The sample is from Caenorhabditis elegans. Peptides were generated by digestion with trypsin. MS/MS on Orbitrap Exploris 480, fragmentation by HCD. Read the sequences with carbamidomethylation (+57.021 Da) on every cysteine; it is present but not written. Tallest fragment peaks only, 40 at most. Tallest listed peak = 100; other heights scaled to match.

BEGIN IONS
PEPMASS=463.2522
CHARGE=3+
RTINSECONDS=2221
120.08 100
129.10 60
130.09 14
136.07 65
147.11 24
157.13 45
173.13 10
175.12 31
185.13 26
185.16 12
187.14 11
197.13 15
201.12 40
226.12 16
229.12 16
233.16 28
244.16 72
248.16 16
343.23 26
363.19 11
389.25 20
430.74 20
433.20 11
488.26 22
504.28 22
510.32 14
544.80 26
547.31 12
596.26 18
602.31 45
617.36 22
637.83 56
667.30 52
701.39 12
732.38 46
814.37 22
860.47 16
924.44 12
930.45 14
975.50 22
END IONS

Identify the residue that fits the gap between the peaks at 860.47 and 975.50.
The separation is 115.03, consistent with aspartate (D) at residue mass 115.03.

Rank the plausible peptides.
- LADLDKDLDTIR, probability 0.99

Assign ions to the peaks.
* 637.83 = y11^2+
* 732.38 = y6
* 157.13 = a2
* 602.31 = y10^2+
* 175.12 = y1
* 544.80 = y9^2+
* 185.13 = b2
* 504.28 = y4
* 488.26 = y8^2+
* 975.50 = y8
* 617.36 = y5
* 389.25 = y3
* 430.74 = y7^2+
* 860.47 = y7

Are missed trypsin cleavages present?
1: after K6.